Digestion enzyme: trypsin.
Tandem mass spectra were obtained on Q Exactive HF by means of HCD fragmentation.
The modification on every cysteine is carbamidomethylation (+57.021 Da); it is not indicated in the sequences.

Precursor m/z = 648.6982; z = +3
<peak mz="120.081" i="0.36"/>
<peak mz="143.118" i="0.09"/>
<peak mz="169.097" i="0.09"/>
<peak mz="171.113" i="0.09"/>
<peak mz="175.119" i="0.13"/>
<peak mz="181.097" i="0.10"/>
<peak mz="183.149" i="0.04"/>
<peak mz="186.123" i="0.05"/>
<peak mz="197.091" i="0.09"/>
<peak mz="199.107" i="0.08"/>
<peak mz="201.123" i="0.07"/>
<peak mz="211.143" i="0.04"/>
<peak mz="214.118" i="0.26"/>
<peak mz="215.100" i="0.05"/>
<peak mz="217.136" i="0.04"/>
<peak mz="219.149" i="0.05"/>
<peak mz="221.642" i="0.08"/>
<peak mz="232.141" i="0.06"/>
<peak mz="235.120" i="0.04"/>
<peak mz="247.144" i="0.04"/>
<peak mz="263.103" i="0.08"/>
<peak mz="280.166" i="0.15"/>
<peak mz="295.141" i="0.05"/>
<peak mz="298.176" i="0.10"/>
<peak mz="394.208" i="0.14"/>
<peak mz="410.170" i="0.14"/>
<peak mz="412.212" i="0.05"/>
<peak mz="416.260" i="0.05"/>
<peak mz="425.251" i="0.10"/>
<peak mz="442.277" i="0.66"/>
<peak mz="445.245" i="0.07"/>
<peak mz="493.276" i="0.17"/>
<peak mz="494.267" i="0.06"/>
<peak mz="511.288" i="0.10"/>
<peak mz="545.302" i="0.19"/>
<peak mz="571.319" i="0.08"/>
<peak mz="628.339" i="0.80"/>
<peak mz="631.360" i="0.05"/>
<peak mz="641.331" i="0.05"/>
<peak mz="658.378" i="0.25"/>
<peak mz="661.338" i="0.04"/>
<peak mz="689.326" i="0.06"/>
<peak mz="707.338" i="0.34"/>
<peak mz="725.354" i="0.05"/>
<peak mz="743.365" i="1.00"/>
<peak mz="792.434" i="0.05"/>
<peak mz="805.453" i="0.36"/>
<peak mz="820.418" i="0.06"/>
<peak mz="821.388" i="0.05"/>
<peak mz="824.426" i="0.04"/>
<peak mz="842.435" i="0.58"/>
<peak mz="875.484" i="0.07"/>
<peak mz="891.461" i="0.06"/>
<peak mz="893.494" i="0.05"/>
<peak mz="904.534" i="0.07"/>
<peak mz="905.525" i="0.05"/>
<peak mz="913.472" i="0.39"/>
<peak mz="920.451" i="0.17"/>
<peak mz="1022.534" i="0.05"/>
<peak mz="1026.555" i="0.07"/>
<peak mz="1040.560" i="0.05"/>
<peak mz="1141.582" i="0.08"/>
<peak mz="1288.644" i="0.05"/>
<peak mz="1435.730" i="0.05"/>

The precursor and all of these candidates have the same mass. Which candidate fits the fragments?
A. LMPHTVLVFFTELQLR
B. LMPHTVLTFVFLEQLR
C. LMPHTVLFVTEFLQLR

LMPHTVLTFVFLEQLR, candidate B. Ion types: b and y; matched: 4 for A, 9 for B and 4 for C.

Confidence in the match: firm, 99%
Assigned peaks: 120.081 F immonium, 175.119 y1+, 217.136 a2+, 394.208 internal-FVF, 416.260 y3+, 545.302 y4+, 658.378 y5+, 661.338 b6-H2O+, 792.434 b7+, 805.453 y6+, 820.418 b14-NH3++, 875.484 b8-H2O+, 893.494 b8+, 904.534 y7+, 1022.534 b9-H2O+, 1040.560 b9+